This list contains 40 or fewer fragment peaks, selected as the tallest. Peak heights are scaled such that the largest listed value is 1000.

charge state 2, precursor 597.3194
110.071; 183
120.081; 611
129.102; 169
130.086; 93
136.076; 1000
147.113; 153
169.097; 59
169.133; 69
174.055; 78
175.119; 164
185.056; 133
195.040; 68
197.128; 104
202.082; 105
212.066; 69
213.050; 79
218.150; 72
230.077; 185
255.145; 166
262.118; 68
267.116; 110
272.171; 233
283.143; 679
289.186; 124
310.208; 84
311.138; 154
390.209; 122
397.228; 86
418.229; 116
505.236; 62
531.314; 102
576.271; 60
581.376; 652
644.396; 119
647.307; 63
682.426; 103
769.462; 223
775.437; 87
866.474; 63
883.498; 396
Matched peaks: {"175.119": "y1 +R", "272.171": "y2 +P", "581.376": "y5 +PVI", "682.426": "y6 +T", "769.462": "y7 +S", "883.498": "y8 +N", "311.138": "b2 +YF", "255.145": "y2-NH3", "866.474": "y8-NH3", "283.143": "a2", "169.133": "PV-CO internal", "197.128": "PV internal", "202.082": "NS internal", "262.118": "FN internal", "120.081": "immonium F", "136.076": "immonium Y"}
Best candidate: YFNSTPVIPR
ID confidence: confident
Calculated monoisotopic mass: 1192.6241 Da | Mass error: +0.2 ppm | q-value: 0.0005 | Neutral mass: 1192.624 Da

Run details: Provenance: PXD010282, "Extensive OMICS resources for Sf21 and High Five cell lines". The study covers Spodoptera frugiperda and Trichoplusia ni. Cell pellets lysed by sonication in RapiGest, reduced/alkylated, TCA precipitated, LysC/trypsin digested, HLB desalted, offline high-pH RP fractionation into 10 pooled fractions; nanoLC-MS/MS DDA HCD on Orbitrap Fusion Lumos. For digestion, trypsin was used. Note that fragments of known charge are reported as if singly charged.